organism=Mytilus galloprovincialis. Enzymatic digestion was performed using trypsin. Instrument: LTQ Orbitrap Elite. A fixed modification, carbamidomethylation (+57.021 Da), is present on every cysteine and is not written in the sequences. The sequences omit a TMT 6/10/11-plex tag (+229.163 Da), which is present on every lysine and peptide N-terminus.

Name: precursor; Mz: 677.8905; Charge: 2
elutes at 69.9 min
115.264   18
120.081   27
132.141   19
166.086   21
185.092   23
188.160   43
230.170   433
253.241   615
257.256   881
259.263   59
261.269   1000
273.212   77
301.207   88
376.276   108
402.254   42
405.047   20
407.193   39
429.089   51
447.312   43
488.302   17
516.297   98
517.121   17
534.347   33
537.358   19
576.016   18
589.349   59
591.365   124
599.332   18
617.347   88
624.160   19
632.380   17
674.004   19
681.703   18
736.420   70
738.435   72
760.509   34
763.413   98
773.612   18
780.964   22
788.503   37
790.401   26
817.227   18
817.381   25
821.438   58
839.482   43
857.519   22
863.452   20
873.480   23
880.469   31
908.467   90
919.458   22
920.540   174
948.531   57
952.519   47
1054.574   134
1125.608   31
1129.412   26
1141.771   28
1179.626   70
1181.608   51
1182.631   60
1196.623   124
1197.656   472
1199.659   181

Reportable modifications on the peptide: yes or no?
No, nothing to report.

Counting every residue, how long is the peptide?
9 residues in total.

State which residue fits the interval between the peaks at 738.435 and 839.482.
Gap: 101.047 | Match: threonine (T) | Residue mass: 101.048

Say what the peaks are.
120.081 [imm F], 230.170 [intact tag], 273.212 [a1], 301.207 [b1], 376.276 [y1], 402.254 [b2], 447.312 [y2], 488.302 [a3], 516.297 [b3], 534.347 [y3], 589.349 [a4], 591.365 [y4], 599.332 [b4-H2O], 617.347 [b4], 738.435 [y5], 821.438 [b6], 839.482 [y6], 880.469 [a7], 908.467 [b7], 1054.574 [y8]

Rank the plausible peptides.
ATNTFGSAK (99%)

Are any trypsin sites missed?
It has none.

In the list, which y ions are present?
y1, y2, y3, y4, y5, y6 and y8.

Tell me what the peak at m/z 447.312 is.
Ion y2 is the peak at m/z 447.312: the last 2 residues (AK), charge 1+.